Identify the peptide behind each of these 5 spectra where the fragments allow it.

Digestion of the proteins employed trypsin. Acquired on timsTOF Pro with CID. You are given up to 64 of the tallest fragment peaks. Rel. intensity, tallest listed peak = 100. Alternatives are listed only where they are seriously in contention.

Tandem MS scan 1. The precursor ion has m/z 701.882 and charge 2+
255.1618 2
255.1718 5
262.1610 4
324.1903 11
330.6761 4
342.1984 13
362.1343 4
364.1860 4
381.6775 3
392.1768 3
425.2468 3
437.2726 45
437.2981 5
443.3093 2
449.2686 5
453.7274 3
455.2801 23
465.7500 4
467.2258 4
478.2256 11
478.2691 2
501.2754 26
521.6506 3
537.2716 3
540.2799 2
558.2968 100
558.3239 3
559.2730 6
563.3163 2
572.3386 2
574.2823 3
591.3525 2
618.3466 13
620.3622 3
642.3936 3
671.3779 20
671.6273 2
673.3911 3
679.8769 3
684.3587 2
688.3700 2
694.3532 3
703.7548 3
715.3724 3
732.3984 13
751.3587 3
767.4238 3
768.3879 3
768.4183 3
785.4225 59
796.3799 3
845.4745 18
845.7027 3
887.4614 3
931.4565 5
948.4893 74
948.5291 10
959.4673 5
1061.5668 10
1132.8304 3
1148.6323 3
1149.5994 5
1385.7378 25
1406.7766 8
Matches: {"[Formyl]-IISLYNIGPAASR": "fairly confident"}
Modified residues: formylation on the N-terminus
Cleavages seen: 7 of 12
Ion assignments: y(5) at 501.2754; y(6) at 558.2968; y(7) at 671.3779; y(8) at 785.4225; y(9) at 948.4893; y(10) at 1061.5668; b(2) at 255.1718; b(3) at 342.1984; b(4) at 455.2801; b(5) at 618.3466; b(6) at 732.3984; b(7) at 845.4745; y(6)-H2O at 540.2799; y(8)-H2O at 767.4238; y(8)-NH3 at 768.3879; y(9)-NH3 at 931.4565; y(9)-H2O++ at 465.7500; b(3)-H2O at 324.1903; b(4)-H2O at 437.2726; b(6)-NH3 at 715.3724; internal-SLY at 364.1860; internal-SLYN at 478.2256

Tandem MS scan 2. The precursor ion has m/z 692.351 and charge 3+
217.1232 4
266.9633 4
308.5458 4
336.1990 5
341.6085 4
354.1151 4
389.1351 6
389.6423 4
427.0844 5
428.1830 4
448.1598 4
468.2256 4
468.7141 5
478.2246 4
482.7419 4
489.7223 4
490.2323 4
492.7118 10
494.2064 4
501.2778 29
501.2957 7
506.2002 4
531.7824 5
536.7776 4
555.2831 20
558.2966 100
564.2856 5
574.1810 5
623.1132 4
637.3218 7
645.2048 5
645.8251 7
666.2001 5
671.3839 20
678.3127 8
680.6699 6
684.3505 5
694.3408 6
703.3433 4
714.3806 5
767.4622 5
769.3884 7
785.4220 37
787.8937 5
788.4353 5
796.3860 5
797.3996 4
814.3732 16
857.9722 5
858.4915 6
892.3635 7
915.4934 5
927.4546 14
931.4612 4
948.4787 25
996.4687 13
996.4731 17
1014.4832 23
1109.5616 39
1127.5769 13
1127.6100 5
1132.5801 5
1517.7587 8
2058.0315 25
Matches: {"[Formyl]-ANM[Oxidation]PDKIISLYNIGPAASR": "doubtful"}
Ion assignments: y(5) at 501.2778; y(6) at 558.2966; y(7) at 671.3839; y(7)++ at 336.1990; y(8) at 785.4220; y(9) at 948.4787; y(16)++ at 857.9722; b(7) at 814.3732; b(8) at 927.4546; b(9) at 1014.4832; b(10) at 1127.5769; b(10)++ at 564.2856; b(11)++ at 645.8251; b(13) at 1517.7587; b(14)++ at 787.8937; y(9)-NH3 at 931.4612; b(9)-H2O at 996.4731; b(10)-H2O at 1109.5616; b(10)-H2O++ at 555.2831; b(11)-NH3++ at 637.3218; b(12)-NH3++ at 694.3408; internal-SLYN at 478.2246

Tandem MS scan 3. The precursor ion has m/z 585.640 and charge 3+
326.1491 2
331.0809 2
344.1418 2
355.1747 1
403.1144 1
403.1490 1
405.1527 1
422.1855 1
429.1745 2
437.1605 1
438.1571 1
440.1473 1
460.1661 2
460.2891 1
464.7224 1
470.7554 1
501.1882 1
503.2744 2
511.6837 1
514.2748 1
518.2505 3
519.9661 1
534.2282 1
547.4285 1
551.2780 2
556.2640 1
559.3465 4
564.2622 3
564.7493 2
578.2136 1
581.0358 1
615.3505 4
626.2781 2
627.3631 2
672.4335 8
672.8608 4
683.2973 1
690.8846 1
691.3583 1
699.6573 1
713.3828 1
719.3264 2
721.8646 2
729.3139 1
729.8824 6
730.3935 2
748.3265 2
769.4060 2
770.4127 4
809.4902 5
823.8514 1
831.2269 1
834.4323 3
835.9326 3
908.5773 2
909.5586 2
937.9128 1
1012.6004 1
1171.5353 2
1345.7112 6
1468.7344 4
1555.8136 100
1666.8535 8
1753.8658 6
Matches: {"AQPNDSSFVHLVTALR": "confident"}
Modified residues: none
Cleavages seen: 8 of 15
Ion assignments: y(4) at 460.2891; y(5) at 559.3465; y(6) at 672.4335; y(7) at 809.4902; y(11)++ at 615.3505; y(12)++ at 672.8608; y(13)++ at 729.8824; y(14) at 1555.8136; y(14)-H2O++ at 769.4060; y(15)-NH3 at 1666.8535; internal-DSSF at 437.1605; internal-PNDSS at 501.1882

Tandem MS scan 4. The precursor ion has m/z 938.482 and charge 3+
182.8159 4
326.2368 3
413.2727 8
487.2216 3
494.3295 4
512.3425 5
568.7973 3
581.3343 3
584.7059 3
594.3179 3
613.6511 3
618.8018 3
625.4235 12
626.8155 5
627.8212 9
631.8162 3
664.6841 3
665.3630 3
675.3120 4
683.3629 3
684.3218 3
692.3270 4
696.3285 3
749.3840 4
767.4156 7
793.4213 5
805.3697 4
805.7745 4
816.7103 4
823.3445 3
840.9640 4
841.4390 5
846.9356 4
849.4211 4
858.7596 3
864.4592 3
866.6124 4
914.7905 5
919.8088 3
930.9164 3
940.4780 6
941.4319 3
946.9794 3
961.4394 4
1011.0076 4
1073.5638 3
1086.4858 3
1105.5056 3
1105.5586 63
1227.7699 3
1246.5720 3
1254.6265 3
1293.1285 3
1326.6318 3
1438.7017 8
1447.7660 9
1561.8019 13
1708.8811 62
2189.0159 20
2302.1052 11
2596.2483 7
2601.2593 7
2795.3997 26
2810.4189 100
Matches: {"VLLSVLGN[Ammonia-loss]HQGAGFANFPSQQAASAFAK": "doubtful", "VLLSVLGNHQ[Ammonia-loss]GAGFANFPSQQAASAFAK": "doubtful"}
Ion assignments (best match): y(6) at 594.3179; y(7) at 665.3630; y(8) at 793.4213; y(11) at 1105.5586; y(12)++ at 626.8155; y(22) at 2189.0159; y(23) at 2302.1052; y(26) at 2601.2593; b(3) at 326.2368; b(4) at 413.2727; b(5) at 512.3425; b(6) at 625.4235; b(15) at 1447.7660; b(16) at 1561.8019; b(17) at 1708.8811; b(19)++ at 946.9794; b(20)++ at 1011.0076; b(26) at 2596.2483; y(13)-NH3++ at 675.3120; y(22)-NH3++ at 1086.4858; b(5)-H2O at 494.3295

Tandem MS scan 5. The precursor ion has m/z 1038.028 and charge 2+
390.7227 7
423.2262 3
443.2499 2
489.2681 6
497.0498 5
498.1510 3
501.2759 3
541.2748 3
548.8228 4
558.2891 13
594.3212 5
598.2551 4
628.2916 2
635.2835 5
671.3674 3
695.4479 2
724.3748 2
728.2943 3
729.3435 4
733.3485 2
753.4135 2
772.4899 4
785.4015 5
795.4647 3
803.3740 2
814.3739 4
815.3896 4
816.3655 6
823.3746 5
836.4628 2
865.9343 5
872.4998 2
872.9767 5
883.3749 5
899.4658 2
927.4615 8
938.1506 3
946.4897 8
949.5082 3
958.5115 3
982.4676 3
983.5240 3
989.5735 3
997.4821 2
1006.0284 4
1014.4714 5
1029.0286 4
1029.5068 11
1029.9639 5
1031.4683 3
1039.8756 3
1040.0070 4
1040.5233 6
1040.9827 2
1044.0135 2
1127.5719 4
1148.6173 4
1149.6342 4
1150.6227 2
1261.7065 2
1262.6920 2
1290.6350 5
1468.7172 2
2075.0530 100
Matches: {"ANM[Oxidation]PDK[Formyl]IISLYNIGPAASR": "doubtful", "[Formyl]-ANM[Oxidation]PDKIISLYNIGPAASR": "doubtful"}
Ion assignments (best match): y(5) at 501.2759; y(6) at 558.2891; y(11) at 1148.6173; y(12) at 1261.7065; b(7) at 814.3739; b(8) at 927.4615; b(10) at 1127.5719; b(11) at 1290.6350; y(6)-NH3 at 541.2748; a(8) at 899.4658; precursor-CH4SO++ at 1006.0284; precursor-H2O++ at 1029.0286; precursor-NH3++ at 1029.5068; precursor at 2075.0530